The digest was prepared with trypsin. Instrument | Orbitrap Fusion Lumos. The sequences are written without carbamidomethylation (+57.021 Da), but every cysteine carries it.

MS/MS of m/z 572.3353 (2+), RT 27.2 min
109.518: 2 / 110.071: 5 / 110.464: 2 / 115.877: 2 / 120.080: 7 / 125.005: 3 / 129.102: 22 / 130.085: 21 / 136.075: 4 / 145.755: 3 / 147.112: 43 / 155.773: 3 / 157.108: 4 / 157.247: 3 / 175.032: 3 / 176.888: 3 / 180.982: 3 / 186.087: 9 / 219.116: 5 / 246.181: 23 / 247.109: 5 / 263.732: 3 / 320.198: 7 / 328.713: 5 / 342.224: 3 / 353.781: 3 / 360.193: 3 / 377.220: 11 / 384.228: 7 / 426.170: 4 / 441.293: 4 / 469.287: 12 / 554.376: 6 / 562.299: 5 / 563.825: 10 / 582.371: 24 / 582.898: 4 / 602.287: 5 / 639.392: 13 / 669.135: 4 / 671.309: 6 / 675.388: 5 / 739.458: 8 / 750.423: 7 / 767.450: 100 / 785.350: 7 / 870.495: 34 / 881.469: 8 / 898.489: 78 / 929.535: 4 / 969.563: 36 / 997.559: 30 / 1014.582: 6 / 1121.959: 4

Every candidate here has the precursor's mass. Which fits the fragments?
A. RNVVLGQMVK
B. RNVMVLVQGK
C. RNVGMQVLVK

A: RNVVLGQMVK.

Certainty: near certain, 99%
Explained peaks: 767.450: b_7 | 898.489: b_8 | 147.112: y_1 | 969.563: a_9 | 870.495: a_8 | 997.559: b_9 | 582.371: b_5 | 246.181: y_2 | 129.102: y_1-H2O | 130.085: y_1-NH3 | 639.392: b_6 | 469.287: b_4 | 377.220: y_3 | 563.825: parent-NH3^2 | 186.087: int(GQ) | 739.458: a_7 | 881.469: b_8-NH3 | 320.198: b_6^2 | 384.228: b_7^2 | 750.423: b_7-NH3 | 554.376: a_5 | 562.299: y_5 | 675.388: y_6 | 441.293: a_4 | 342.224: a_3 | 360.193: y_3-NH3